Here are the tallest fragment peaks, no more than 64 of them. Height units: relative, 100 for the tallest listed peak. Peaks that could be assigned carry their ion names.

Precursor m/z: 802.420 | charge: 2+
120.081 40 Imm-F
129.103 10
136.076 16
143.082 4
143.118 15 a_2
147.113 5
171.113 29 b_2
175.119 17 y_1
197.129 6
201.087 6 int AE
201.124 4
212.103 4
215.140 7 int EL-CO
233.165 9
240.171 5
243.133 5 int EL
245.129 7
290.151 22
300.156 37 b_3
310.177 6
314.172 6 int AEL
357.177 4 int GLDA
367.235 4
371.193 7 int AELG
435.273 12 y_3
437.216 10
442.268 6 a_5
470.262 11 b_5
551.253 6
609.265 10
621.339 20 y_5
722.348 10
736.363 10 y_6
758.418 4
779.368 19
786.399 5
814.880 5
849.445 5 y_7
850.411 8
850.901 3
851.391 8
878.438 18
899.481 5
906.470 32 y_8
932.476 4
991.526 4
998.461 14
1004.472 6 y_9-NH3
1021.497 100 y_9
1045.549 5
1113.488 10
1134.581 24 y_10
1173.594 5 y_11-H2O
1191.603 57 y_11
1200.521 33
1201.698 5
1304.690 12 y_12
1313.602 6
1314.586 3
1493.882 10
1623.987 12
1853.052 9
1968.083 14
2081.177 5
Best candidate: VAELGIN(+0.98)GLDADFLR
Posterior probability: 99%
Calculated mass: 1602.8253 Da | Explained intensity: 58% | Bond coverage: 11 of 14 | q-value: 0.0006 | Order taken from the database: V1-A2, A11-D12, F13-L14

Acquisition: Sample: Enterobacter cloacae. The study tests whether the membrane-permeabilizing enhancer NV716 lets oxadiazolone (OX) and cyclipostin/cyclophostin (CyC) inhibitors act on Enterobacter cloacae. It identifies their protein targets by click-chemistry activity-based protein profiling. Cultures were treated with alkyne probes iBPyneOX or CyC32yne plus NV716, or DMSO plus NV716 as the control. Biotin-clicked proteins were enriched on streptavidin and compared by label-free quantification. Conditions of this sample: strain: ATCC 23355; material: cell lysate; extract: streptavidin enrichment of click-labelled proteins. Cleavage enzyme: trypsin. Spectra were acquired on Q Exactive Plus. Processing: isotope clusters collapsed and converted to charge 1; other peaks left as measured.